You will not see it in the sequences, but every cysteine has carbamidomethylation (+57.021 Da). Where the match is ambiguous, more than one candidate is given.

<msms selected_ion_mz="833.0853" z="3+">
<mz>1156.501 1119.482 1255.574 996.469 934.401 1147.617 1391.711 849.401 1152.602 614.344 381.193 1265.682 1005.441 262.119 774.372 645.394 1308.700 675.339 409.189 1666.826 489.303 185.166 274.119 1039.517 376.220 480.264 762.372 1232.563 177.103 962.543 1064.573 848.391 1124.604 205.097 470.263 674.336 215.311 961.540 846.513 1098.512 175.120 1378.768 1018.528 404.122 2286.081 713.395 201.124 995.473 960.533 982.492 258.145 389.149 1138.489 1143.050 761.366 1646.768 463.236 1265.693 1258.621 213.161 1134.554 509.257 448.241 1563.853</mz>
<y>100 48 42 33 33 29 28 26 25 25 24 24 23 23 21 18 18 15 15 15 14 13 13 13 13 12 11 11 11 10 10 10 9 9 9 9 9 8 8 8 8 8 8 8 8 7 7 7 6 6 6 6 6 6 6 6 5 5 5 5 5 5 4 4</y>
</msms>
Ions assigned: 175.120: y1; 185.166: a2; 213.161: b2; 614.344: y5; 713.395: b6; 762.372: y20^3+; 774.372: y6; 934.401: y7; 982.492: b9; 1005.441: y8; 1039.517: b10; 1119.482: y9; 1124.604: a11; 1143.050: y20^2+; 1152.602: b11; 1232.563: y10; 1265.682: b12; 1378.768: b13; 1563.853: b15
Suggested sequence: VLNETRPGDGILLNACCPGWVR
P(correct): 99%
Not ruled out: n/a
Calculated monoisotopic mass: 2496.2366 Da | Error: -1.0 ppm | Explained intensity: 32% | Bond coverage: 12 of 21 | Taxon: Danio rerio | Observed mass: 2496.234 Da

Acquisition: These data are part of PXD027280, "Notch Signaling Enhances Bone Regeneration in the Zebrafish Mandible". The sample under study is from Danio rerio. Conditions of this sample: material: regenerating mandible tissue. Enzyme: trypsin. What were the spectra measured on? Q Exactive HF. Fragments with a clear isotope pattern were recalculated as singly charged ions.